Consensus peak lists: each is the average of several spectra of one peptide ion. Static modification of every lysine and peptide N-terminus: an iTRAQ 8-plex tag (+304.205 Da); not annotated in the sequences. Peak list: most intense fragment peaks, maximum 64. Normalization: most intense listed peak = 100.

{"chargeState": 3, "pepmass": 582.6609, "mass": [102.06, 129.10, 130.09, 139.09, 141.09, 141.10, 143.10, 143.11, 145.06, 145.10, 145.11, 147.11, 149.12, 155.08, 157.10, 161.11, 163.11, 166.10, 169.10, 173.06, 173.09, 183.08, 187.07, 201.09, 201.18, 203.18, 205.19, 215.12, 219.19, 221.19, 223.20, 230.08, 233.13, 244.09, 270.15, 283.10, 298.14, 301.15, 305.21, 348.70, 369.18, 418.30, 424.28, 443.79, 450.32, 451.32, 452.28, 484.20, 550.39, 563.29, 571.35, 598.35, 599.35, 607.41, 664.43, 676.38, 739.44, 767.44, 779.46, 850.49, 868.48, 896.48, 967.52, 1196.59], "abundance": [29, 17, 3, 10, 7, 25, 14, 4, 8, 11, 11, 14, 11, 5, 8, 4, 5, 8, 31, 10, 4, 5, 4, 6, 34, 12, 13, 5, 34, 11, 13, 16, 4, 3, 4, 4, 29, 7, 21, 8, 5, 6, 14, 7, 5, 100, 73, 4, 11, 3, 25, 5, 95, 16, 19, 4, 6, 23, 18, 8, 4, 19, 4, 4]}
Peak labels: 451.32: y1+, 550.39: y2+, 607.41: y3+, 664.43: y4+, 779.46: y5+, 850.49: y6+, 599.35: b2+, 767.44: b4+, 896.48: b5+, 967.52: b6+, 1196.59: b9+, 424.28: a1+, 571.35: a2+, 739.44: a4+, 868.48: a5+, 129.10: int GV-CO, 141.10: int PA-CO, 145.06: int N[Deamidated]G-CO, 157.10: int GV, 169.10: int PA, 173.06: int N[Deamidated]G, 173.09: int AE-CO, 183.08: int AE-H2O, 187.07: int AN[Deamidated], 201.09: int AE, 230.08: int N[Deamidated]GG, 244.09: int AN[Deamidated]G, 298.14: int PAE, 369.18: int PAEA, 484.20: int PAEAN[Deamidated], 102.06: immonium E, 305.21: cleaved tag
Top candidate: FFPAEAN[Deamidated]GGVK
Confidence in the match: very high, 99%
Modified residues: deamidation on N7 | Intensity explained: 62% | Bonds covered: 8 of 10 | Taxon: Escherichia coli | Order taken from the database: F1-F2, P3-A4

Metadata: The material is from Escherichia coli. Peptides were fragmented with HCD.